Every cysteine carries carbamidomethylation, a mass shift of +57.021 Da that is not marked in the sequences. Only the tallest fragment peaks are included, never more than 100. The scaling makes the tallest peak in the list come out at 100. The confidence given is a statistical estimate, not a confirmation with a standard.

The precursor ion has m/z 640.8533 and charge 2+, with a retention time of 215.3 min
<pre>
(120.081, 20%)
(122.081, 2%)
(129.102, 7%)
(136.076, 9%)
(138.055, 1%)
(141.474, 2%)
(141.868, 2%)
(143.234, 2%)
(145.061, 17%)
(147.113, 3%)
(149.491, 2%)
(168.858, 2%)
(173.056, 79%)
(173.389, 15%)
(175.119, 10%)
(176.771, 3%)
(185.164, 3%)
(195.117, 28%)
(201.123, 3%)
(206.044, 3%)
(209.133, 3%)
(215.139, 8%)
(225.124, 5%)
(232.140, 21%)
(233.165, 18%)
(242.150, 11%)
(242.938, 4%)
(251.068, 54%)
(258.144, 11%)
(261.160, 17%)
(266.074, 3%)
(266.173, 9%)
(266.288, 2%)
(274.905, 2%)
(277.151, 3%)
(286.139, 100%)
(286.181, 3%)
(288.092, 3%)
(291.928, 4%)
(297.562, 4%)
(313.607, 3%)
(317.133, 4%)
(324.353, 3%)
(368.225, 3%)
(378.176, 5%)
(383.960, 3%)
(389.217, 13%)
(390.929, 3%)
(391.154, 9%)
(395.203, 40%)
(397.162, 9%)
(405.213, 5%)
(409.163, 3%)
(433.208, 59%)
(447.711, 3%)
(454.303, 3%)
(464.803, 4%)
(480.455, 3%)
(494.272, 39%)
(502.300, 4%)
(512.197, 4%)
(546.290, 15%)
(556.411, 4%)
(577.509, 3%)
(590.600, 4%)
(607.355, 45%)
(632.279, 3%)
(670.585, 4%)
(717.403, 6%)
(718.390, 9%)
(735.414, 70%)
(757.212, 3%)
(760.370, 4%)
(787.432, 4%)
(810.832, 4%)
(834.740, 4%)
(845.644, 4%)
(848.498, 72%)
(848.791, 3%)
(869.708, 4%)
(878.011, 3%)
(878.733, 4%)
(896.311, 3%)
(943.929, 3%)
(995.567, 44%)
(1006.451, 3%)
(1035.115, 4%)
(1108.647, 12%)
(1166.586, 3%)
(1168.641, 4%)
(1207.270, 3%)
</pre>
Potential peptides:
1. (+43.01)-ELFLQIVYGR 90%
Modifications: carbamylation on the N-terminus
Explained intensity: 70%
Stretches of unproven order: none
Peak assignments: 175.119 y1 | 232.140 y2 | 395.203 y3 | 494.272 y4 | 607.355 y5 | 735.414 y6 | 848.498 y7 | 995.567 y8 | 1108.647 y9 | 173.056 b1 | 286.139 b2 | 433.208 b3 | 546.290 b4 | 787.432 b6 | 378.176 y3-NH3 | 718.390 y6-NH3 | 145.061 a1 | 258.144 a2 | 405.213 a3 | 233.165 LF-CO internal | 242.150 LQ internal | 261.160 LF internal | 389.217 FLQ internal | 454.303 LQIV internal | 502.300 LFLQ internal | 120.081 Imm-F | 136.076 Imm-Y

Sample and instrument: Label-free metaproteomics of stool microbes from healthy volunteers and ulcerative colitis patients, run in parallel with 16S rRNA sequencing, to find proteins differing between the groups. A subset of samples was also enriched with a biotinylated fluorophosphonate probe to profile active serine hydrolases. The sample: organism: human gut microbiota; material: fecal microbes (stool). The peptides come from proteins digested with trypsin. Mass spectrometer: Orbitrap Fusion. Fragmentation method: HCD.